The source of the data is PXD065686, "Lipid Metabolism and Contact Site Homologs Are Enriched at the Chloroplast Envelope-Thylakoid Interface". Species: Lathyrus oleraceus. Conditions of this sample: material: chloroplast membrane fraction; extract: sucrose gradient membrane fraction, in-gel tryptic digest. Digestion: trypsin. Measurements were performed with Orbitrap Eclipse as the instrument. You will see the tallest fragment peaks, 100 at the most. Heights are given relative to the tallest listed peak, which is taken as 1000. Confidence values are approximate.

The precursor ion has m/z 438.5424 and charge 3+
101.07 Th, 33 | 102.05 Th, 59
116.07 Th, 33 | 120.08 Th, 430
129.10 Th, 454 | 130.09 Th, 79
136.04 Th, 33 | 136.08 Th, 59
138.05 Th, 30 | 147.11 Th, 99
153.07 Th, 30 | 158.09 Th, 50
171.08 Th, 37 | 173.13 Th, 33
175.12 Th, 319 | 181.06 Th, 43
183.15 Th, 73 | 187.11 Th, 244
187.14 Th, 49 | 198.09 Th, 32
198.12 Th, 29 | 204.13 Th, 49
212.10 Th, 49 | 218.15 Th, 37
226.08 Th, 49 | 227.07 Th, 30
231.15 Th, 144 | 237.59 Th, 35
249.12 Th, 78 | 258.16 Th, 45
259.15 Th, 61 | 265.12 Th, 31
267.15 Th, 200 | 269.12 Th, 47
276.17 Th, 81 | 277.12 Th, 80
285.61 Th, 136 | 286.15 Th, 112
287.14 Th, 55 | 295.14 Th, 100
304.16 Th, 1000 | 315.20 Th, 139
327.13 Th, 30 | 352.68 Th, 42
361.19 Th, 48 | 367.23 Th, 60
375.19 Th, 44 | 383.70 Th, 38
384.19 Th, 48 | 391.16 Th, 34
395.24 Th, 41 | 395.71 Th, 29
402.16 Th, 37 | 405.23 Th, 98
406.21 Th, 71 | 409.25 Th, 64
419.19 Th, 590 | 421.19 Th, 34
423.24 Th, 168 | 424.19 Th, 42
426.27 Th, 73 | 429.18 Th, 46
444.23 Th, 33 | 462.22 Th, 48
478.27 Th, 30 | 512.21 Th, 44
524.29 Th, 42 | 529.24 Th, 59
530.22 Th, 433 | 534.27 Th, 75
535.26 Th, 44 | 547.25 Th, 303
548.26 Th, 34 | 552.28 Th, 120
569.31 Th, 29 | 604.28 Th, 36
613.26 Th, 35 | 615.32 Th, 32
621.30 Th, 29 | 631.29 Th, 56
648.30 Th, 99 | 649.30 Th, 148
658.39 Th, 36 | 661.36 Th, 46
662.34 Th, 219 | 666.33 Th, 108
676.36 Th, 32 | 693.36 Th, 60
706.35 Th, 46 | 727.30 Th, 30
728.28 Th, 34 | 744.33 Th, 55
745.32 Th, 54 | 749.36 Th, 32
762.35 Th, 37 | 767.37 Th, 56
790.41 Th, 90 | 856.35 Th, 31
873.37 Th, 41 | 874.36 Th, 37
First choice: KFFENTQDER (99%)
Molecular formula: C57H84N16O20
Calculated mass: 1312.6048 Da
Taxon: Pisum sativum
Precursor neutral mass: 1312.605 Da
Order taken from the database: K1-F2
Labelled peaks: y1 +R = 175.12; y2 +E = 304.16; y3 +D = 419.19; y4 +Q = 547.25; y5 +T = 648.30; y6 +N = 762.35; b2 +KF = 276.17; b3 +F = 423.24; b4 +E = 552.28; b5 +N = 666.33; b6 +T = 767.37; b6++ = 384.19; y1-NH3 = 158.09; y2-H2O = 286.15; y2-NH3 = 287.14; y3-NH3 = 402.16; y4-H2O = 529.24; y4-NH3 = 530.22; y4-H2O++ = 265.12; y6-H2O = 744.33; y6-NH3 = 745.32; y7-H2O = 873.37; y7-NH3 = 874.36; b2-H2O = 258.16; b2-NH3 = 259.15; b3-H2O = 405.23; b3-NH3 = 406.21; b4-H2O = 534.27; b4-NH3 = 535.26; b5-NH3 = 649.30; b6-H2O = 749.36; b6-H2O++ = 375.19; a3 = 395.24; a4 = 524.29; int(FE-CO) = 249.12; int(FF-CO) = 267.15; int(FE) = 277.12; int(FF) = 295.14; int(FEN) = 391.16; int(FFE) = 424.19; immonium Q = 101.07; immonium E = 102.05; immonium F = 120.08
Apparently also in the isolation window: SKPIPPGGTYPAK (3+, m/z 438.25): y1 = 147.11; y2 = 218.15; y3 = 315.20; b4 = 426.27; y4 = 478.27; y7 = 693.36; y8 = 790.41